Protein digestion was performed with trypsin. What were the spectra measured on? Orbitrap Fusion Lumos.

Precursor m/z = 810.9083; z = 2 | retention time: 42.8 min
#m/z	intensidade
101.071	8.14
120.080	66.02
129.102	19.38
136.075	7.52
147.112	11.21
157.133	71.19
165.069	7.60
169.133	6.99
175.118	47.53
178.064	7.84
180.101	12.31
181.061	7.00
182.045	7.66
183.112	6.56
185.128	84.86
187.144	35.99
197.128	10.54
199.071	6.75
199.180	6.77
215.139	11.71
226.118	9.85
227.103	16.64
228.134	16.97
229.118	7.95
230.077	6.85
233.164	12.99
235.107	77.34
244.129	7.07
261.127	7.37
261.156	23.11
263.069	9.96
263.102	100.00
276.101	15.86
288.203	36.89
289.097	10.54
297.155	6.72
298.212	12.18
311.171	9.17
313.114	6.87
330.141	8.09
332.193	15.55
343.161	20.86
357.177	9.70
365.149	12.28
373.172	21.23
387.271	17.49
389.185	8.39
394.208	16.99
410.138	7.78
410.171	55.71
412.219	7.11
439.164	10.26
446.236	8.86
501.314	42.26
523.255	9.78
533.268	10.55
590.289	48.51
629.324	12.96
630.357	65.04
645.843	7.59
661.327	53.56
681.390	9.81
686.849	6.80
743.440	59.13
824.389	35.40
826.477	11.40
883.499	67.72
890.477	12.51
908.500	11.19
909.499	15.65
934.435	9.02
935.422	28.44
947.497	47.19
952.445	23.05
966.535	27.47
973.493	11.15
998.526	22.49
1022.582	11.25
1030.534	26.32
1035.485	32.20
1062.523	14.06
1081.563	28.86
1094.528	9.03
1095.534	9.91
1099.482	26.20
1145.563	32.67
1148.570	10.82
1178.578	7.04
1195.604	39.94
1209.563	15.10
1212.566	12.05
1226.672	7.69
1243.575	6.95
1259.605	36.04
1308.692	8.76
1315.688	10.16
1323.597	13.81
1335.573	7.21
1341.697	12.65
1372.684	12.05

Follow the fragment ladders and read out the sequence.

Precursor: m/z 810.9083; charge: 2+; neutral mass: 1619.802 Da.

y series from the C-terminal end, starting value H2O + H+ (19.018):
y1 175.118: +156.100 = R
y2 288.203: +113.085 = L/I
y3 387.271: +99.068 = V
y4 501.314: +114.043 = N
y5 630.357: +129.043 = E
y6 743.440: +113.083 = L/I
y7 890.477: +147.037 = M(+15.99)
y8 947.497: +57.020 = G
y9 1094.528: +147.031 = M(+15.99)
y10 1209.563: +115.035 = D
y11 1323.597: +114.034 = N
Step from the final y ion to the whole peptide (MH+): 297.21 = an unresolved gap

The b ladder begins at 1.007 (a proton) and is read from the N-terminus:
b2 185.128: +184.121 = a gap consistent with A + L/I
b3 298.212: +113.084 = L/I

The steps fix <184.121>LNDM(+15.99)GM(+15.99)LENVLR, where a mass stands for residues that they leave open. Any L could be I.

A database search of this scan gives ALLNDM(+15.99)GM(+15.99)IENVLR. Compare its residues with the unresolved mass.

AL weighs 184.121, for the gap of 184.121.
Its calculated mass is 1619.801 Da, and the precursor gives 1619.802.

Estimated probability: 0.99
Annotation:
- 157.13: a2+
- 175.12: y1+
- 185.13: b2+
- 288.20: y2+
- 298.21: b3+
- 343.16: int(LND)
- 357.18: int(IEN)
- 387.27: y3+
- 501.31: y4+
- 630.36: y5+
- 743.44: y6+
- 826.48: y7-CH4SO+
- 883.50: y8-CH4SO+
- 890.48: y7+
- 947.50: y8+
- 1030.53: y9-CH4SO+
- 1094.53: y9+
- 1095.53: y9+ isotope
- 1145.56: y10-CH4SO+
- 1209.56: y10+
- 1259.61: y11-CH4SO+
- 1323.60: y11+
- 1372.68: y12-CH4SO+
Probably mixed in: DFFLM(+15.99)QYAGSNANK (2+), giving y1+ 147.11, y2+ 261.16, b2+ 263.10, y3+ 332.19, b3+ 410.17, y4+ 446.24, b4+ 523.26, y5+ 533.27, y6+ 590.29, y7+ 661.33, y8+ 824.39, y9+ 952.45, y10+ 1099.48, y11+ 1212.57